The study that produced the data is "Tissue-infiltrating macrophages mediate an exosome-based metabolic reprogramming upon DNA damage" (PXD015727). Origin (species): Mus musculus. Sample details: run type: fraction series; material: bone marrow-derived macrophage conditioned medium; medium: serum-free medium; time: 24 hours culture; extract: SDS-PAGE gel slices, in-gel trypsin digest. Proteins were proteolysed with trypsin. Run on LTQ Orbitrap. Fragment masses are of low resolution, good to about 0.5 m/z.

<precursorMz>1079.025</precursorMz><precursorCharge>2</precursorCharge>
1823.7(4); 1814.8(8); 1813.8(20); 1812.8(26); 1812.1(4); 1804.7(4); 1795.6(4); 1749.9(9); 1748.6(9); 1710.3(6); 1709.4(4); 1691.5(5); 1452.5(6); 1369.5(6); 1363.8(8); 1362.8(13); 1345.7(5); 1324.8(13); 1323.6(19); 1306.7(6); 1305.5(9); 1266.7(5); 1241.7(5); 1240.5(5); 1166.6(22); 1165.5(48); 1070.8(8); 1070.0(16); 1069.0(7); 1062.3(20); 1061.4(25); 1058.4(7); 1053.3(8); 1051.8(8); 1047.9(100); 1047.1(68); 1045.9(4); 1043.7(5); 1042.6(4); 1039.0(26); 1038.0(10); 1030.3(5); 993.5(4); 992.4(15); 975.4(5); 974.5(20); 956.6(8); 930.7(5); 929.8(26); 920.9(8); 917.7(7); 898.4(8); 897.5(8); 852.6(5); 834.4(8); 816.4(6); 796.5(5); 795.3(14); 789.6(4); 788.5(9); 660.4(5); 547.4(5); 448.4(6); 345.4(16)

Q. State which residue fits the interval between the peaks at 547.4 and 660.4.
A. The gap is 113.0, which matches leucine or isoleucine (L/I), residue mass 113.1.

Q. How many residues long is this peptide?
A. Number of residues: 18.

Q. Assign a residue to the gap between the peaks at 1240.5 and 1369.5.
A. The spacing comes out at 129.0. That corresponds to glutamate (E), residue mass 129.0.

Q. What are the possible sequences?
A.
  WLHNEDQM(ox)AVEKLSDGIR [very strong]

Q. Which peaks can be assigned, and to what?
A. 345.4 [y3] | 547.4 [y5] | 660.4 [y6] | 788.5 [y7] | 917.7 [y8] | 1362.8 [y12] | 929.8 [y16^2+] | 795.3 [b6] | 1240.5 [b10] | 1369.5 [b11] | 1812.8 [b15] | 1345.7 [y12-17] | 1053.3 [b8-17] | 1042.6 [a8] | 1070.0 [p-18^2+] | 789.6 [y7 isotope] | 1241.7 [b10 isotope] | 1363.8 [y12 isotope] | 1813.8 [b15 isotope]

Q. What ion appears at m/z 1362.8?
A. You are looking at y12 at m/z 1362.8, which corresponds to the last 12 residues (QMAVEKLSDGIR), charge 1+.